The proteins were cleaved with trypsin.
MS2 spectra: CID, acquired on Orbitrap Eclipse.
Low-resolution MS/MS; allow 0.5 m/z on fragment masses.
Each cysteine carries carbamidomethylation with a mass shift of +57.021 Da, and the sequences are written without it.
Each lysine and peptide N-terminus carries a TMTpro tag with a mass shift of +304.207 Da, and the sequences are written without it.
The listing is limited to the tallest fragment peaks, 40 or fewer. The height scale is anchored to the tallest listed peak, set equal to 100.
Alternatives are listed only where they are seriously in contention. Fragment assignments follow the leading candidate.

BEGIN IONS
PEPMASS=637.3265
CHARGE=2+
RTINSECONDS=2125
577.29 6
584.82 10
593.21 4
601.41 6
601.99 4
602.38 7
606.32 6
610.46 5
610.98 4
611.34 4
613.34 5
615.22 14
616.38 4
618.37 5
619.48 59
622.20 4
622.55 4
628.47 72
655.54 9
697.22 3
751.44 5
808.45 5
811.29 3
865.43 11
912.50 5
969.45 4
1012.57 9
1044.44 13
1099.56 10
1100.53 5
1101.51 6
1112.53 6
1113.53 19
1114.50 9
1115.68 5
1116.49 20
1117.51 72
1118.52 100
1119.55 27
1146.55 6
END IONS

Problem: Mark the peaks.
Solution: 610.46: y6 | 697.22: y7 +S | 811.29: y8 +N | 912.50: y9 +T | 577.29: b3 +GTN | 751.44: b5 +SS | 808.45: b6 +G | 865.43: b7 +G | 1012.57: b8 +F | 1099.56: b9 +S | 593.21: y6-NH3 | 628.47: parent-H2O²⁺ | 1100.53: b9 M+1

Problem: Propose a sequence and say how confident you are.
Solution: GTNSSGGFSR
Estimated probability: 0.99
Lower-ranked matches: none found

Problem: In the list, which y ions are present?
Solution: y6, y7, y8 and y9.

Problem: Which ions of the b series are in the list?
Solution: b3, b5, b6, b7, b8 and b9.

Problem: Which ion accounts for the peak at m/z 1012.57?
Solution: The m/z 1012.57 peak is b8, meaning the first 8 residues (GTNSSGGF), charge 1+.